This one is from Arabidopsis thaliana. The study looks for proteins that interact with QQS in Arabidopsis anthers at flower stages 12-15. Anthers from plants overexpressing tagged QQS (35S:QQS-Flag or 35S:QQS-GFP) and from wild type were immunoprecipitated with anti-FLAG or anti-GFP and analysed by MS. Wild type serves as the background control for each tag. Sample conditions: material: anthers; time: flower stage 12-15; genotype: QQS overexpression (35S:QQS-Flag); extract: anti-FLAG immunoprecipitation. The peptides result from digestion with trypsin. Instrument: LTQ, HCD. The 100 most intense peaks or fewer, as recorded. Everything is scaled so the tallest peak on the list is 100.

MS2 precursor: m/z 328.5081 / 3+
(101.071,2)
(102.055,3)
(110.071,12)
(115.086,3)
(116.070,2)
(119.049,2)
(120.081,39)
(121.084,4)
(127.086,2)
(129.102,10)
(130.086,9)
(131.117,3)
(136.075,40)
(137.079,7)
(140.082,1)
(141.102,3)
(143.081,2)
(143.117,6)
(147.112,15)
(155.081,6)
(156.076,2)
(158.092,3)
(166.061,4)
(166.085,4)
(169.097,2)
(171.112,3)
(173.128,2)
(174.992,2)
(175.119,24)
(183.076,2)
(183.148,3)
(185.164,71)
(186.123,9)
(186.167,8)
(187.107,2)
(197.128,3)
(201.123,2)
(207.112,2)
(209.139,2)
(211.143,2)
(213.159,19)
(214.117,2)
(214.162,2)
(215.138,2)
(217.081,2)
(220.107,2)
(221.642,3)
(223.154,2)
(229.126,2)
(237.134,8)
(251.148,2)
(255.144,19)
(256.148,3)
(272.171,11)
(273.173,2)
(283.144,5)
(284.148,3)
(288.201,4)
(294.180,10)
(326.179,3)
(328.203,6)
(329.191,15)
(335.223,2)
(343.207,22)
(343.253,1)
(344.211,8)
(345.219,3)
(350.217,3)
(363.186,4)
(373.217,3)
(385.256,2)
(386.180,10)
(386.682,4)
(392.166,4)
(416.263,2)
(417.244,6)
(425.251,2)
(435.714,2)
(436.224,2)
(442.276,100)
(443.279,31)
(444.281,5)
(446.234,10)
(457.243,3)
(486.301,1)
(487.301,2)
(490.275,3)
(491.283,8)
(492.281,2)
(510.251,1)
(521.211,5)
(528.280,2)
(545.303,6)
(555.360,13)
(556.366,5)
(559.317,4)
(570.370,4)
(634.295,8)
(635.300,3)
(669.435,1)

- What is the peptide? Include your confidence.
  - LVHIEGC[Carbamidomethyl]R [very high]

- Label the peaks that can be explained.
  102.055 [Imm-E] | 110.071 [Imm-H] | 158.092 [y1-NH3] | 175.119 [y1] | 185.164 [a2] | 186.167 [a2 isotope] | 213.159 [b2] | 214.162 [b2 isotope] | 350.217 [b3] | 386.180 [y6^2+] | 386.682 [y6^2+ isotope] | 392.166 [y3] | 435.714 [y7^2+] | 521.211 [y4] | 634.295 [y5] | 635.300 [y5 isotope]

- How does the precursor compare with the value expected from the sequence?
  The theoretical value, m/z 328.5079, yields a relative error of +0.6 ppm.

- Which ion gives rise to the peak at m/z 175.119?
  That peak, m/z 175.119, is y1: the last residue (R), charge 1+.